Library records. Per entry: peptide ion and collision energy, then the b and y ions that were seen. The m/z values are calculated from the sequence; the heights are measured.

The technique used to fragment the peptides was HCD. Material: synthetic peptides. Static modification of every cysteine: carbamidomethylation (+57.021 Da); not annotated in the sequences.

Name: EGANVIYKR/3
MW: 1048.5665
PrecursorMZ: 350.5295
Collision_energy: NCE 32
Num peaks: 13
175.119 48 y1
187.071 2 b2
233.642 4 y3++
290.184 7 y4++
303.214 21 y2
339.719 7 y5++
396.740 9 y6++
432.259 10 y7++
460.769 2 y8++
466.277 100 y3
579.361 82 y4
678.430 18 y5
792.473 8 y6

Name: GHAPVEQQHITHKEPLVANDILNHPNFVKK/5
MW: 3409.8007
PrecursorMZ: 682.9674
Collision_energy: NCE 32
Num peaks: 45
147.113 16 y1
195.088 100 b2
266.125 73 b3
275.208 13 y2
360.177 2 b7++
366.724 3 y6++
374.276 2 y3
435.253 4 y7++
462.246 6 b5
488.588 6 b13+++
492.275 4 y8++
492.736 7 b9++
531.602 16 b14+++
548.817 2 y9++
563.953 2 b15+++
601.648 8 b16+++
605.359 10 y10++
607.012 12 y16+++
634.671 4 b17+++
658.350 5 b18+++
662.872 5 y11++
668.331 6 b12++
719.347 8 b7
719.894 13 y12++
732.440 30 y6
734.707 10 b20+++
738.411 4 y19+++
755.412 31 y13++
772.094 4 y20+++
796.900 15 b14++
804.946 40 y14++
847.406 6 b8
855.475 4 y22+++
861.489 10 y15++
869.499 6 y7
910.015 27 y16++
951.503 5 b17++
974.536 4 y17++
983.542 12 y8
983.861 2 y25+++
1096.626 9 y9
1209.710 3 y10
1324.737 3 y11
1445.739 2 b26++
1509.817 2 y13

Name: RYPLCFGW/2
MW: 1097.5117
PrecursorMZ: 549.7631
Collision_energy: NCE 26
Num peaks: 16
205.097 66 y1
262.119 72 y2
265.658 1 b4++
320.172 19 b2
345.673 9 b5++
409.187 22 y3
417.224 1 b3
419.207 7 b6++
447.718 10 b7++
530.309 26 b4
569.218 9 y4
682.302 1 y5
690.339 65 b5
779.354 14 y6
837.408 74 b6
894.429 100 b7

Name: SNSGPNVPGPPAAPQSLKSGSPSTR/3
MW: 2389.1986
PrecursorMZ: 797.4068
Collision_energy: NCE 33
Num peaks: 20
175.119 6 y1
202.082 6 b2
460.251 7 y4
604.305 4 y6
622.833 19 y12++
656.300 11 b7
658.352 5 y13++
691.337 16 y7
742.397 15 y15++
790.923 100 y16++
819.432 38 y8
819.434 38 y17++
867.960 87 y18++
917.495 7 y19++
932.516 3 y9
1019.548 11 y10
1244.659 78 y12
1315.696 17 y13
1386.734 8 y14
1483.786 22 y15

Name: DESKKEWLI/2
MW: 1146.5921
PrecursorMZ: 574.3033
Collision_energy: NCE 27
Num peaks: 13
132.102 58 y1
245.077 100 b2
245.186 40 y2
332.109 10 b3
452.269 74 y7++
508.756 93 b8++
516.790 55 y8++
688.403 19 y5
717.341 15 b6
816.498 8 y6
903.421 20 b7
903.530 33 y7
1016.505 40 b8

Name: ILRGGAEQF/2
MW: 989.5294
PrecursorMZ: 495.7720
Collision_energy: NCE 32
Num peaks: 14
166.086 52 y1
227.175 3 b2
284.682 1 b6++
294.145 4 y2
349.203 10 b7++
383.277 8 b3
413.233 2 b8++
440.298 1 b4
497.319 6 b5
568.357 47 b6
697.399 100 b7
764.369 7 y7
825.458 31 b8
877.453 4 y8

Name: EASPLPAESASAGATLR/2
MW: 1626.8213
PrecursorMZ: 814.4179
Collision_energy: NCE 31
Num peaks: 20
175.119 14 y1
201.087 6 b2
288.119 4 b3
288.203 3 y2
385.172 7 b4
389.251 3 y3
498.256 3 b5
517.309 4 y5
565.794 38 y12++
588.346 3 y6
622.336 6 y13++
670.862 3 y14++
675.378 10 y7
714.378 6 y15++
746.416 9 y8
833.448 17 y9
962.490 13 y10
1033.527 11 y11
1130.580 100 y12
1340.717 5 y14

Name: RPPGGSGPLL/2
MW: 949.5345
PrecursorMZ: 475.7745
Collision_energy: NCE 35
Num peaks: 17
132.102 14 y1
233.132 1 b5++
245.186 1 y2
254.161 2 b2
276.648 1 b6++
305.159 13 b7++
342.239 2 y3
353.685 15 b8++
399.260 1 y4
408.235 1 b4
410.227 2 b9++
465.257 2 b5
552.289 2 b6
609.310 100 b7
706.363 1 b8
794.441 1 y9
819.447 20 b9

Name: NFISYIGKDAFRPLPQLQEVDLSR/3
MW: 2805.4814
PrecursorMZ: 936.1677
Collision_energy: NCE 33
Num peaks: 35
175.119 15 y1
262.119 75 b2
262.151 4 y2
375.203 25 b3
375.235 26 y3
462.235 12 b4
490.262 2 y4
589.330 8 y5
592.817 5 y10++
625.298 4 b5
706.870 3 b12++
718.373 4 y6
738.382 3 b6
775.936 6 y13++
795.404 3 b7
811.938 3 b14++
846.432 7 y7
849.470 27 y14++
884.989 41 y15++
924.494 4 b16++
942.502 22 y16++
959.516 4 y8
1006.550 12 y17++
1035.061 100 y18++
1038.526 5 b9
1091.603 47 y19++
1109.563 3 b10
1109.586 3 b19++
1173.134 28 y20++
1184.627 9 y10
1216.634 85 b21++
1216.650 85 y21++
1273.176 24 b22++
1273.192 24 y22++
1394.764 12 y12

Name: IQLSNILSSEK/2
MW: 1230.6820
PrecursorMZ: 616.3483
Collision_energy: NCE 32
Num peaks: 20
147.113 5 y1
242.150 100 b2
276.155 3 y2
355.234 8 b3
363.187 13 y3
395.719 1 y7++
439.235 1 y8++
442.266 1 b4
450.219 38 y4
495.777 1 y9++
556.309 2 b5
559.806 1 y10++
563.304 29 y5
669.393 2 b6
676.388 8 y6
782.477 1 b7
790.430 10 y7
877.463 42 y8
990.547 78 y9
1118.605 6 y10

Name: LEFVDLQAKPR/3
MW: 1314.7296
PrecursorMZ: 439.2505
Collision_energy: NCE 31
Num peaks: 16
175.119 10 y1
243.134 60 b2
272.172 37 y2
300.185 8 y5++
356.727 31 y6++
400.267 17 y3
414.240 59 y7++
463.775 59 y8++
471.304 56 y4
537.309 100 y9++
599.362 56 y5
601.830 30 y10++
604.298 3 b5
712.446 29 y6
827.473 98 y7
926.542 18 y8

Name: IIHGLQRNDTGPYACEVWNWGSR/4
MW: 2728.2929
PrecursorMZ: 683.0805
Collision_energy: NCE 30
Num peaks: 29
175.119 10 y1
227.175 7 b2
262.151 6 y2
319.172 23 y3
364.234 15 b3
403.191 7 y6++
421.256 3 b4
452.725 5 y7++
505.252 34 y4
524.288 2 b9++
534.340 3 b5
574.812 4 b10++
603.323 43 b11++
619.295 58 y5
651.849 14 b12++
704.342 4 b18+++
733.381 60 b13++
768.900 50 b14++
789.363 3 y20+++
805.374 100 y6
848.915 14 b15++
904.442 30 y7
913.436 45 b16++
962.970 12 b17++
1033.485 12 y8
1047.569 6 b9
1148.617 5 b10
1193.516 4 y9
1205.639 6 b11

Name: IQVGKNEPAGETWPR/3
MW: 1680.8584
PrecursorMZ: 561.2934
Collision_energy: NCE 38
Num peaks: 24
175.119 11 y1
242.150 40 b2
272.172 27 y2
341.218 3 b3
373.185 1 y6++
385.214 1 b7++
398.240 1 b4
457.230 7 y8++
458.251 12 y3
559.299 33 y4
642.820 4 y11++
671.331 6 y12++
688.341 9 y5
720.865 3 y13++
745.363 48 y6
754.381 1 b14++
769.420 5 b7
784.894 1 y14++
816.400 27 y7
913.453 100 y8
1042.495 17 y9
1156.538 25 y10
1284.633 1 y11
1341.655 3 y12